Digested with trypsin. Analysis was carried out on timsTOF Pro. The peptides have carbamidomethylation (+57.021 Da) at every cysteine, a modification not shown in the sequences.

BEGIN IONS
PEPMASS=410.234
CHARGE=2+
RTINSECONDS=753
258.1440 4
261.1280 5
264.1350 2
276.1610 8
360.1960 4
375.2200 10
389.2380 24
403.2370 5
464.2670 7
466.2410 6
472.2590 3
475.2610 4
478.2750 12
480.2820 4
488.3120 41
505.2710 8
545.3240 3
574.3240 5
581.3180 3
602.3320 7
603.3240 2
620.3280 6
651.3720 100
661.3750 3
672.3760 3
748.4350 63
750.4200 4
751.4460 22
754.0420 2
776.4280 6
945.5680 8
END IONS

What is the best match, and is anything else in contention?
APYVLEK, near certain

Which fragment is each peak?
258.1440: y2-H2O; 389.2380: y3; 488.3120: y4; 651.3720: y5; 748.4350: y6

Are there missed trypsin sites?
No, none.

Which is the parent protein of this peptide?
AP complex subunit beta (L914_07843, W2NHN8), residues 527 to 533 (other genes whose proteins hold it: 3).